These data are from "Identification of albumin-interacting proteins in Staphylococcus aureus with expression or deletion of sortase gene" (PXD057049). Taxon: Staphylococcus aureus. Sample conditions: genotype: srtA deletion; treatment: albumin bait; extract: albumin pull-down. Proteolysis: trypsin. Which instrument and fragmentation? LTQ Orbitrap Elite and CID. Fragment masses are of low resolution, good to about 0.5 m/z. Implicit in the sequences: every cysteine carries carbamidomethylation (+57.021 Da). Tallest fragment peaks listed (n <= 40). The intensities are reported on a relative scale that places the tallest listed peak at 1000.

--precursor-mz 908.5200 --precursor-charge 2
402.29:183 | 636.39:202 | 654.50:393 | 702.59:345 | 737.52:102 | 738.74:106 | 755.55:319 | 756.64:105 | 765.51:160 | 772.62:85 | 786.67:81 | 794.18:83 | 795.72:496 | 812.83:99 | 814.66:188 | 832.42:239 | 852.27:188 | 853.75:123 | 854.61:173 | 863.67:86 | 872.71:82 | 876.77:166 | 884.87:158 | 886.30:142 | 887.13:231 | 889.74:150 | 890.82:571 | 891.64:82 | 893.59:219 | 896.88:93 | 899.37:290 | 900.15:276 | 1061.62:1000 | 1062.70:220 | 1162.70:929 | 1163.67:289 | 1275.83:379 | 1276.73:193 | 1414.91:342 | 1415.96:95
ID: LLGEKITPAKFTDLNR
Estimated confidence: confident
Other contenders: n/a
Intensity explained: 65% | Backbone bonds with an ion: 9 of 15 | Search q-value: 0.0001 | Source protein: Lipoteichoic acid synthase (ltaS, Q99VQ4) | Protein positions: 490-505 | Residues the ladder does not order: G3-E4, P8-A9, F11-D13, L14-R16
Interpreted peaks: [(402.29, "y3"), (765.51, "y6"), (893.59, "y7"), (1061.62, "y9"), (1162.70, "y10"), (1275.83, "y11"), (702.59, "y12^2"), (795.72, "y14^2"), (852.27, "y15^2"), (654.50, "b6"), (755.55, "b7"), (1414.91, "b13"), (786.67, "y14-H2O^2"), (636.39, "b6-H2O"), (737.52, "b7-H2O"), (756.64, "b7 iso1"), (1062.70, "y9 iso1"), (1163.67, "y10 iso1"), (1276.73, "y11 iso1"), (1415.96, "b13 iso1")]